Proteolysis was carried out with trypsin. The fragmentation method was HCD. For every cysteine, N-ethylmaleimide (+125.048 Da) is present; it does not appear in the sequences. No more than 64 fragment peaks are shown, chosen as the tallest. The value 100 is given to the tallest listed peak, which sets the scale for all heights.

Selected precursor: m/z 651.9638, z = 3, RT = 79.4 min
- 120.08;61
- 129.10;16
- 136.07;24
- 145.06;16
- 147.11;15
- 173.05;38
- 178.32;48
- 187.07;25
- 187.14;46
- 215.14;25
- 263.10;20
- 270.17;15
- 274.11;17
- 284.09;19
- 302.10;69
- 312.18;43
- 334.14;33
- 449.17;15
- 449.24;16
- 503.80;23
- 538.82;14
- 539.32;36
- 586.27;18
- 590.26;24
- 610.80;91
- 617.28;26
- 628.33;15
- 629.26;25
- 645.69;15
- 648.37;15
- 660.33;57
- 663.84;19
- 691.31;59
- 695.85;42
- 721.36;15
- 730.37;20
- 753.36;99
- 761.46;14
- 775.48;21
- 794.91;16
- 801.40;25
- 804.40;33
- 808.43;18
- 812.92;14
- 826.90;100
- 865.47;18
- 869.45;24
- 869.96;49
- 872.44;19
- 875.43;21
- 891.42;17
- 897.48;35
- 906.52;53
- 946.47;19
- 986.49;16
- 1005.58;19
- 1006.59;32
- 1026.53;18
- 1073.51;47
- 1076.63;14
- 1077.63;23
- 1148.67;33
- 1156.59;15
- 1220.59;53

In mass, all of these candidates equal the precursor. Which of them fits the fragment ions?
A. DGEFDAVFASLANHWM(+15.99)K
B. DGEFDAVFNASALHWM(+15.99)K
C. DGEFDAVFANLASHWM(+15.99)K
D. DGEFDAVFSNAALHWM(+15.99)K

DGEFDAVFSNAALHWM(+15.99)K (D).

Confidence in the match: 0.99
Annotation: 120.08 [imm. F] | 129.10 [y1-18] | 145.06 [a2] | 147.11 [y1] | 173.05 [b2] | 187.07 [internal-GE] | 263.10 [internal-FD] | 274.11 [a3] | 284.09 [b3-18] | 302.10 [b3] | 334.14 [internal-GEF] | 449.17 [b4] | 610.80 [y10(2+)] | 617.28 [y4] | 628.33 [y11-64(2+)] | 660.33 [y11(2+)] | 663.84 [y12-64(2+)] | 695.85 [y12(2+)] | 721.36 [y13-64(2+)] | 730.37 [y5] | 753.36 [y13(2+)] | 801.40 [y6] | 826.90 [y14(2+)] | 872.44 [y7] | 891.42 [y15(2+)] | 986.49 [y8] | 1073.51 [y9] | 1156.59 [y10-64] | 1220.59 [y10]